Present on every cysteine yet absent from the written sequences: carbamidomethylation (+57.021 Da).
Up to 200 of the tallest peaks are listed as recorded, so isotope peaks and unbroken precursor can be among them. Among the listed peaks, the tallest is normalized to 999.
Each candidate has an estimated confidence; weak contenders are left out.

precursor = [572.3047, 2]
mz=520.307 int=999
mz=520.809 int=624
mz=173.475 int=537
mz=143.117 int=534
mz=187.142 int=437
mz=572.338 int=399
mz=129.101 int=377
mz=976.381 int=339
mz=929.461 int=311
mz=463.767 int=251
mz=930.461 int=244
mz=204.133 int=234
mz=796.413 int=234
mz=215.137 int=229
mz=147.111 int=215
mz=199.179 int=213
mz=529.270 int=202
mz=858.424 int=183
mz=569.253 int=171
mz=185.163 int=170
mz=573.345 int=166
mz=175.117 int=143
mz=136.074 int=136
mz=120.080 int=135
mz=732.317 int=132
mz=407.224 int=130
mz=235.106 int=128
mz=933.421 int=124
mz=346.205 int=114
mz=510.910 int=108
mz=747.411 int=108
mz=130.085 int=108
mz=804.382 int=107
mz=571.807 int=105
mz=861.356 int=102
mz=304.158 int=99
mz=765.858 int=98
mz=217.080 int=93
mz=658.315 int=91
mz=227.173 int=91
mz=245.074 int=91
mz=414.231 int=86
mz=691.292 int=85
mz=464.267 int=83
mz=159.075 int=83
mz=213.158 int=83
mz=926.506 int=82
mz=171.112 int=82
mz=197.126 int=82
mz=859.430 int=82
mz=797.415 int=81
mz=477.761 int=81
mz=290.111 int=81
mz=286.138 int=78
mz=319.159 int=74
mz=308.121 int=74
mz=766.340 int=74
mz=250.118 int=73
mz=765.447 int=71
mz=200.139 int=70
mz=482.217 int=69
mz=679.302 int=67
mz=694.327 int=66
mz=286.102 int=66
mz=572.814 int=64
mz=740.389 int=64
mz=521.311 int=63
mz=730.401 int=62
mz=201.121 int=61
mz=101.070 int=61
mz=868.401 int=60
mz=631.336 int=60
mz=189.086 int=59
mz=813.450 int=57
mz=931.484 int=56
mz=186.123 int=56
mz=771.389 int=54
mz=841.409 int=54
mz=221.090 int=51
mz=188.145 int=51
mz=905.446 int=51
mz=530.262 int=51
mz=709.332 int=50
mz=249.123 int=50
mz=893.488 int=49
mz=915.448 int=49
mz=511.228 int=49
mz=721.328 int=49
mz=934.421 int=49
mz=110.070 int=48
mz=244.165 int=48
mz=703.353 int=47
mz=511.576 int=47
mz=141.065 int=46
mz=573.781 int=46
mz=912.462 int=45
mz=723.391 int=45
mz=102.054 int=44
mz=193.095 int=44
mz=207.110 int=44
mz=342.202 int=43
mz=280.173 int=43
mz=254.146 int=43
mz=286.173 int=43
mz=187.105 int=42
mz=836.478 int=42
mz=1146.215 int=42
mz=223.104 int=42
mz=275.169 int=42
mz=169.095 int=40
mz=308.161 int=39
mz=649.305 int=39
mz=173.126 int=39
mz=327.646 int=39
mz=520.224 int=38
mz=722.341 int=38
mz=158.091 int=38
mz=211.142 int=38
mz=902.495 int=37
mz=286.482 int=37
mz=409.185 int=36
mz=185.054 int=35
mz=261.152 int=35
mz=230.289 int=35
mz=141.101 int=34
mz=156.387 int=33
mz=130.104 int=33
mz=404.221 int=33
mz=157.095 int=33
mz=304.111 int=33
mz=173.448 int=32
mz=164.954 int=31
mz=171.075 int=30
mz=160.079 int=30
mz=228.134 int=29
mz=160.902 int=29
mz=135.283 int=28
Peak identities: imm Q (101.070), imm E (102.054), y1-NH3+ (158.091), y1+ (175.117), a2+ (187.142), a2+ iso1 (188.145), b2-H2O+ (197.126), b2+ (215.137), b3+ (286.173), y4+ (529.270), y5+ (658.315), y6+ (771.389), y7+ (858.424), y7+ iso1 (859.430), y8+ (929.461), y8+ iso1 (930.461)
Call: TLASLEPEQR - very high, 99%
Elemental formula: C48H82N14O18; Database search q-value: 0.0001; Protein: Delta-1-pyrroline-5-carboxylate synthase (ROHU_031386, A0A498LMW6); Protein positions: 354-363; Residues whose order the peaks leave open: T1-L2, P7-Q9

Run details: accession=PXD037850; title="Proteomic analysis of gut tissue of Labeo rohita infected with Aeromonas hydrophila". Biological source: Labeo rohita. Proteomic comparison of intestine tissue of Labeo rohita (rohu) infected with Aeromonas hydrophila versus PBS-injected controls, sampled 48 hours after challenge. Label-free discovery proteomics on four pooled samples per group, with targeted SRM validation. The digestion used trypsin. Instrument used: Orbitrap Fusion. Fragmentation used: HCD.